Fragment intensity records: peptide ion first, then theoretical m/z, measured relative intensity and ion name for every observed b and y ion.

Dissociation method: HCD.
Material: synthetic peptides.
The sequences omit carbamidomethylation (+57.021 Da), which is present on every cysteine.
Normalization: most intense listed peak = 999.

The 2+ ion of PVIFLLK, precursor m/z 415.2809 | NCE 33
147.113	884	y1
197.128	999	b2
260.197	787	y2
310.213	444	b3
373.281	351	y3
457.281	602	b4
520.349	483	y4
570.365	145	b5
633.433	961	y5
732.502	696	y6

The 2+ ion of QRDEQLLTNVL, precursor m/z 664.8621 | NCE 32
132.102	218	y1
231.170	312	y2
385.693	455	b6^2+
442.235	165	b7^2+
492.759	268	b8^2+
529.237	166	b4
549.781	169	b9^2+
599.315	404	b10^2+
657.295	534	b5
770.379	999	b6
883.463	952	b7
984.511	359	b8
1098.554	953	b9

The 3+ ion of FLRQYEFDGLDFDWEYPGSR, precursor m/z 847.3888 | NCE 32
175.119	104	y1
208.616	65	y4^2+
261.160	35	b2
262.151	22	y2
319.172	62	y3
416.225	999	y4
419.216	26	b6^2+
545.319	45	b4
550.264	32	b8^2+
578.775	92	b9^2+
579.289	870	y5
692.830	32	b11^2+
708.331	614	y6
823.878	21	b13^2+
837.425	418	b6
894.410	608	y7
916.918	32	b14^2+
984.494	157	b7
1009.437	504	y8
1099.521	258	b8
1156.506	534	y9
1156.542	534	b9
1269.626	120	b10
1271.533	340	y10
1384.653	337	b11
1441.638	28	y12
1531.722	25	b12
1646.749	154	b13

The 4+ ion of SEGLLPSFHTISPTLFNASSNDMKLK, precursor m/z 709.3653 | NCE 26
147.113	134	y1
217.082	620	b2
260.197	76	y2
274.103	401	b3
387.187	148	b4
461.737	48	y8^2+
497.255	74	y9^2+
500.271	112	b5
519.332	54	y4
554.277	63	y10^2+
627.811	153	y11^2+
684.353	66	y12^2+
684.356	66	b7
717.702	57	y19^3+
748.402	84	y6
779.063	999	y21^3+
783.403	116	y14^2+
816.758	471	y22^3+
826.919	105	y15^2+
835.434	153	y7
854.453	152	y23^3+
864.454	111	b16^2+
873.460	770	y24^3+
883.461	98	y16^2+
916.474	61	y25^3+
921.475	39	b17^2+
922.466	258	y8
933.985	166	y17^2+
993.503	215	y9
1000.510	56	b19^2+
1002.515	103	y18^2+
1107.546	214	y10
1158.561	64	b22^2+
1168.091	158	y21^2+
1254.615	69	y11

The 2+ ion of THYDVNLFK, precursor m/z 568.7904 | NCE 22
147.113	65	y1
239.114	790	b2
294.181	62	y2
402.177	102	b3
407.265	19	y3
422.203	33	b7^2+
517.204	35	b4
518.267	276	y8^2+
521.308	13	y4
616.273	26	b5
620.377	70	y5
730.315	37	b6
735.404	144	y6
843.400	101	b7
898.467	999	y7
990.468	91	b8

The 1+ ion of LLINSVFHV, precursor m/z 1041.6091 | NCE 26
255.145	388	y2
402.214	613	y3
640.403	191	b6
702.357	199	y6
787.471	175	b7
815.441	179	y7
924.530	999	b8

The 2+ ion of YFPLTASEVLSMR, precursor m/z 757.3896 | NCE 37
175.119	89	y1
306.159	24	y2
311.139	110	b2
393.191	83	y3
408.192	6	b3
506.276	94	y4
602.324	42	y11^2+
605.344	185	y5
734.387	113	y6
821.419	379	y7
892.456	397	y8
993.503	999	y9
1106.587	254	y10
1203.640	511	y11

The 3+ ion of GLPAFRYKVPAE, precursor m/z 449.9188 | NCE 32
148.060	367	y1
171.113	156	b2
219.098	198	y2
316.150	999	y3
415.219	50	y4
431.743	292	y7^2+
467.269	139	b8^2+
505.277	38	y8^2+
540.795	250	y9^2+
589.322	626	y10^2+
862.478	947	y7
933.531	98	b8
1009.547	35	y8
1080.584	46	y9

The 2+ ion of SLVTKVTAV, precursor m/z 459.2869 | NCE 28
118.086	186	y1
189.123	114	y2
201.123	999	b2
290.171	31	y3
300.192	94	b3
359.229	76	y7^2+
365.229	5	b7^2+
389.239	35	y4
400.747	6	b8^2+
401.239	44	b4
415.771	8	y8^2+
517.334	173	y5
529.334	165	b5
618.382	641	y6
628.403	47	b6
717.451	801	y7
729.451	59	b7
800.488	61	b8
830.535	6	y8

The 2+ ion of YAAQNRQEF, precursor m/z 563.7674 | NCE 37
166.086	149	y1
235.108	625	b2
306.145	67	b3
411.199	9	y6^2+
423.187	16	y3
434.203	8	b4
579.289	84	y4
693.331	384	y5
704.347	53	b6
821.390	334	y6
892.427	999	y7
961.449	31	b8
963.464	531	y8

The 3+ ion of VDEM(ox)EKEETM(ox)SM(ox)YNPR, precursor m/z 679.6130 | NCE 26
215.103	452	b2
272.172	441	y2
344.145	185	b3
348.660	43	y5^2+
386.215	231	y3
392.176	218	y6^2+
465.694	208	y7^2+
491.181	116	b4
503.705	41	b8^2+
516.218	255	y8^2+
549.278	566	y4
554.229	99	b9^2+
620.223	47	b5
627.747	107	b10^2+
671.263	138	b11^2+
696.313	292	y5
709.308	218	y11^2+
744.781	84	b12^2+
773.829	234	y12^2+
783.345	911	y6
847.347	443	y13^2+
883.334	80	b14^2+
911.868	657	y14^2+
930.381	183	y7
969.382	999	y15^2+
1006.403	170	b8
1107.451	165	b9
1254.486	41	b10
1289.514	33	y10